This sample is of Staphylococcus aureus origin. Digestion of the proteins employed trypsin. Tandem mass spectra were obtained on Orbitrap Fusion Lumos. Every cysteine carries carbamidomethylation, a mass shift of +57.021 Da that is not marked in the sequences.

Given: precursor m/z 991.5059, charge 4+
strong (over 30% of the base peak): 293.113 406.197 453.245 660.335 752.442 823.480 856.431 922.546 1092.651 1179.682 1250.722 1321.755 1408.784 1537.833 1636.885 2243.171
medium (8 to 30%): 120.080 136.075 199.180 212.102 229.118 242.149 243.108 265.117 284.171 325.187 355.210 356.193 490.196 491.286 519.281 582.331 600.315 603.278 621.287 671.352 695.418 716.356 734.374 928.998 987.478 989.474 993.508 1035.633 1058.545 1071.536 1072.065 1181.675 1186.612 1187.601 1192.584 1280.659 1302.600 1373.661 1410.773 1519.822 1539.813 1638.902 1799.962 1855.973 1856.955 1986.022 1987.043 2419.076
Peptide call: YELISQPNIQFAGQMTGVEGYVESAASGLVAGINLAHK, 99%
Modified residues: none
Explained intensity: 78%
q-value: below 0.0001
Protein match: Methylenetetrahydrofolate--tRNA-(uracil-5-)-methyltransferase TrmFO (trmFO, P64234)
Order not shown by the fragments: Y1-E2, S5-Q6, P7-I9, F11-Q14, T16-V18, N34-L35, H37-K38
Explained peaks:
  284.171 y2 +HK
  355.210 y3 +A
  582.331 y5 +NL
  695.418 y6 +I
  752.442 y7 +G
  823.480 y8 +A
  922.546 y9 +V
  1035.633 y10 +L
  1092.651 y11 +G
  1179.682 y12 +S
  1250.722 y13 +A
  1321.755 y14 +A
  1408.784 y15 +S
  1537.833 y16 +E
  1636.885 y17 +V
  1799.962 y18 +Y
  1856.955 y19 +G
  928.998 y19²⁺
  1986.022 y20 +E
  993.508 y20²⁺
  2243.171 y23 +TGV
  1187.601 y24²⁺ +M
  293.113 b2 +YE
  406.197 b3 +L
  519.281 b4 +I
  734.374 b6 +SQ
  1058.545 b9 +PNI
  1186.612 b10 +Q
  1519.822 y16-H2O
  716.356 b6-H2O
  265.117 a2
  491.286 a4
  212.102 internal PN
  229.118 internal VE
  242.149 internal IQ
  325.187 internal PNI
  356.193 internal NIQ
  453.245 internal QPNI
  600.315 internal PNIQF
  671.352 internal PNIQFA
  120.080 imm. F
  136.075 imm. Y